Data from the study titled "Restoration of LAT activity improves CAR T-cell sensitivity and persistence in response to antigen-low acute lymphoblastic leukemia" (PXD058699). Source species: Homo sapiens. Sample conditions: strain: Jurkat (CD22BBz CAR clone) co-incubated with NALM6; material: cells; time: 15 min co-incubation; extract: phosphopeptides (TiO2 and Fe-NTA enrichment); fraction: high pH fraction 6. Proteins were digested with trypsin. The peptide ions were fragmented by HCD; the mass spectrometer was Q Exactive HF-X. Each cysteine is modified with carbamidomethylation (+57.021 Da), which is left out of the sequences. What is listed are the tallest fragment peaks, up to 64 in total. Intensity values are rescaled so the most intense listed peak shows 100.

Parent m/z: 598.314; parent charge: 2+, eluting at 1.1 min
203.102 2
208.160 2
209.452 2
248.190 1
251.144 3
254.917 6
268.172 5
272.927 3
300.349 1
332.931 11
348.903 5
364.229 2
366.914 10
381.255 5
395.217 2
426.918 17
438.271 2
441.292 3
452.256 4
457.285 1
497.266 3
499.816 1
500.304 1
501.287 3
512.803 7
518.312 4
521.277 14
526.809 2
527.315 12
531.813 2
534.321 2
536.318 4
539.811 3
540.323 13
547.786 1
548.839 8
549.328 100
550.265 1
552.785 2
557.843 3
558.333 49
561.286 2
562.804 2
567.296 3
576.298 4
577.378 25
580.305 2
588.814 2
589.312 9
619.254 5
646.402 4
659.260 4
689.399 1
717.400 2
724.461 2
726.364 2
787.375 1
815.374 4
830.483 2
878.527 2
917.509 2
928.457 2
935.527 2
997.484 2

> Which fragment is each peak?
  268.172 y2 +SR(+6)
  381.255 y3 +L
  577.378 y5 +PV
  497.266 y8++ +SR(+6)S(ph)
  547.786 y9++ +T
  203.102 b2 +TT
  452.256 b4 +SR(+6)
  619.254 b5 +S(ph)
  815.374 b7 +PV
  928.457 b8 +L
  251.144 y2-NH3
  364.229 y3-NH3
  646.402 y6-H3PO4
  726.364 y6-H2O
  521.277 b5-H3PO4
  717.400 b7-H3PO4
  830.483 b8-H3PO4
  917.509 b9-H3PO4
  997.484 b9-H2O
  787.375 a7
  549.328 precursor-H3PO4++
  589.312 precursor-H2O++

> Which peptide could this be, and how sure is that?
TTSR(+6)S(ph)PVLSR(+6), probability 99%

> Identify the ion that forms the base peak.
The annotation at m/z 549.328 is precursor-H3PO4++, which stands for the whole peptide after loss of phosphoric acid.

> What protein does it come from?
Mitogen-activated protein kinase kinase kinase kinase 4 (MAP4K4, O95819), residues 627 to 636.

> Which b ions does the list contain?
b2, b4, b5, b7 and b8.